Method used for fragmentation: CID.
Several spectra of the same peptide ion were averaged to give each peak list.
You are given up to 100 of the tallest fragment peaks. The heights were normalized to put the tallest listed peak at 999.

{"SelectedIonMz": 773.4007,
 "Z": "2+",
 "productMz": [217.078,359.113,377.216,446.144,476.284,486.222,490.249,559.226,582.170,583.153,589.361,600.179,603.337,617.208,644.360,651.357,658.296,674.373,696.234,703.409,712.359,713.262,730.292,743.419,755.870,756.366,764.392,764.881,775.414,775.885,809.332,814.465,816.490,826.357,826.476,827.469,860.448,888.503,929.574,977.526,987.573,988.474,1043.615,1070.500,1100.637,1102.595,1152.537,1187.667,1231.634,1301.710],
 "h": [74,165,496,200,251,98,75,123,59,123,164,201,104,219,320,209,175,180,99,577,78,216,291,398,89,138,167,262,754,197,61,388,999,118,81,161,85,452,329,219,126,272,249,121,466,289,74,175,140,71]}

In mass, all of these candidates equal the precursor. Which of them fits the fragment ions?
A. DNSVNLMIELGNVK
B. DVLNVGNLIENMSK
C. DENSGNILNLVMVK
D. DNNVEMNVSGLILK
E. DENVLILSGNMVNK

The answer is C. Count the b and y ions that match: 0 for A, 1 for B, 16 for C, 0 for D and 4 for E.

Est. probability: 0.99
Peak assignments: {"377.216": "y3", "476.284": "y4", "589.361": "y5", "703.409": "y6", "816.490": "y7", "929.574": "y8", "1043.615": "y9", "1100.637": "y10", "1187.667": "y11", "1301.710": "y12", "651.357": "y12++", "359.113": "b3", "446.144": "b4", "617.208": "b6", "730.292": "b7", "1070.500": "b10", "600.179": "b6-NH3", "713.262": "b7-NH3", "1152.537": "b11-NH3", "217.078": "a2", "764.392": "p-H2O++", "764.881": "p-NH3++"}